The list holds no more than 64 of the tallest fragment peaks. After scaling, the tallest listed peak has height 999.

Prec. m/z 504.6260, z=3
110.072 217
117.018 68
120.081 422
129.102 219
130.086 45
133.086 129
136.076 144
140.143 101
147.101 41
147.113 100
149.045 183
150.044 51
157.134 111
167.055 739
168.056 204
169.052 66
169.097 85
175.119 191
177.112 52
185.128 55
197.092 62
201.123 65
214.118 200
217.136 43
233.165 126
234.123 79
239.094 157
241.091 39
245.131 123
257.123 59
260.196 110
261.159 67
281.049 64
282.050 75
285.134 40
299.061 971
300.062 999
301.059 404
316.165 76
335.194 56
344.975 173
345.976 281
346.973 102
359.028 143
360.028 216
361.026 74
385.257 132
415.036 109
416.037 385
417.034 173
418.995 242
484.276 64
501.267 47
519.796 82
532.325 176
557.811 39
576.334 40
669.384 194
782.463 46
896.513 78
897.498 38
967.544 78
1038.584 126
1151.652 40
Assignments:
| m/z | ion |
|---|---|
| 110.07 | imm. H |
| 120.08 | imm. F |
| 175.12 | y1 |
| 197.09 | b2-NH3 |
| 214.12 | b2 |
| 257.12 | AAN internal |
| 335.19 | y5 2+ |
| 385.26 | y3 |
| 484.28 | y8 2+ |
| 519.80 | y9 2+ |
| 532.33 | y4 |
| 576.33 | y10 2+ |
| 669.38 | y5 |
| 782.46 | y6 |
| 896.51 | y7 |
| 967.54 | y8 |
| 1038.58 | y9 |
| 1151.65 | y10 |
Rank 1: VNFLAANIHFPLR
Chance of being right: 90%
Elemental formula: C72H110N20O16 | Precursor error: +10.1 ppm | Bonds covered: 10 of 12 | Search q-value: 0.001 | Measured neutral mass: 1510.856 Da

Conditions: The material is from Sus scrofa domesticus. Sample conditions: strain: primary endometrial cells; material: extracellular vesicles from cell culture medium; medium: DMEM without fetal bovine serum. The proteins underwent trypsin digestion. Measurements were performed with Q Exactive as the instrument.